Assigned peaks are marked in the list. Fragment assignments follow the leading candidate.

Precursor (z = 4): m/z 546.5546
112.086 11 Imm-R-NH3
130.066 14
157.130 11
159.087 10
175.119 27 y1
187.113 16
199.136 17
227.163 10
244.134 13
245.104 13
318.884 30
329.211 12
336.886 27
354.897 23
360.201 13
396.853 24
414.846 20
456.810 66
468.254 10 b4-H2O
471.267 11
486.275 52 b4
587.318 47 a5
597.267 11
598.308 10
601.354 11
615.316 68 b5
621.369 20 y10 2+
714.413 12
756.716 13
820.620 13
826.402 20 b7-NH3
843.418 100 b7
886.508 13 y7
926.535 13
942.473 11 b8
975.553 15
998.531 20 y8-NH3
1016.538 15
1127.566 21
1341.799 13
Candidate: RSIEELDVLLEERIEALR (high, 90%)
PTMs: none; Formula: C94H163N27O32; Calculated mass: 2182.1957 Da; Matched intensity: 45%; Protein: RNA polymerase-binding protein RbpA (rbpA, Q8NQF8); Position in protein: 89-106; Taxon: Corynebacterium glutamicum; Neutral mass: 2182.189 Da; Order not fixed by the main ion series: R1-E4, L6-D7, L9-E11, E12-L17

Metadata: The sample is from Corynebacterium glutamicum ATCC 13032. Experimental condition: strain: ATCC 13032; genotype: wild type; material: cells; medium: glucose minimal medium; time: late exponential phase; treatment: regular iron; dose: 36 µM iron. Enzyme used for proteolysis: trypsin. The mass spectrometer was TripleTOF 6600.